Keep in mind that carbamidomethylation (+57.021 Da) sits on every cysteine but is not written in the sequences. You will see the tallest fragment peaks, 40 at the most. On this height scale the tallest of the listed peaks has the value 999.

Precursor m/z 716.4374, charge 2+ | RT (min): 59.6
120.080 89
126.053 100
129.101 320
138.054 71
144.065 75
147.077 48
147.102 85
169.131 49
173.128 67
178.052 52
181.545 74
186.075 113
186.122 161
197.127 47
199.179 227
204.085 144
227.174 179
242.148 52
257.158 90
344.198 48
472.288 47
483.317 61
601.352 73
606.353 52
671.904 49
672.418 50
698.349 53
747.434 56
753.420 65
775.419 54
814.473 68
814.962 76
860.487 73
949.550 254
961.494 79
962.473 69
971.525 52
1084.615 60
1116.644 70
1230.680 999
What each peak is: y5+ at 606.353, y6+ at 753.420, y8+ at 949.550, b2+ at 227.174, b5+ at 483.317, b12++ at 671.904, a2+ at 199.179, LAG internal at 242.148, AGK internal at 257.158, KPVF internal at 472.288, imm(F) at 120.080
Proposed peptide: LLAGKPVFKFQLA
Match confidence: 90%
Formula: C71H114N16O15
Theoretical neutral mass: 1430.8650 Da
Precursor mass error: -3.3 ppm
Intensity explained: 26%
Cleavages seen: 5 of 12
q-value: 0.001
Protein's organism: Homo sapiens
Residues whose order the peaks leave open: A3-K5, P6-V7, K9-L12

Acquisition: The biological material was derived from Homo sapiens. Recorded for this sample: material: tear fluid; extract: endogenous peptides (10 kDa filtrate). Enzyme: none (no digestion step). These are HCD spectra acquired on Orbitrap Eclipse.